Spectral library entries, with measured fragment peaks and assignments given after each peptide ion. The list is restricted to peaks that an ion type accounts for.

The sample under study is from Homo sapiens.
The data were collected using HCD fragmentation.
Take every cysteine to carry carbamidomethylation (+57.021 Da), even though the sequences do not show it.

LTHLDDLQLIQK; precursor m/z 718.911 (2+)
```text
1. 110.072; I=4 <imm. H>
2. 129.103; I=3 <y1-H2O>
3. 147.113; I=5 <y1>
4. 258.146; I=8 <y2-NH3>
5. 275.172; I=16 <y2>
6. 334.189; I=8 <b3-H2O>
7. 352.199; I=19 <b3>
8. 388.256; I=3 <y3>
9. 465.284; I=13 <b4>
10. 501.343; I=5 <y4>
11. 611.844; I=100 <y10++>
12. 662.370; I=21 <y11++>
13. 695.341; I=11 <b6>
14. 709.910; I=27 <precursor-H2O++>
15. 742.485; I=3 <y6>
16. 857.523; I=8 <y7>
17. 936.486; I=9 <b8>
18. 972.538; I=24 <y8>
19. 1049.560; I=14 <b9>
20. 1085.619; I=29 <y9>
21. 1162.661; I=18 <b10>
```
Assignment confidence: near certain, 99%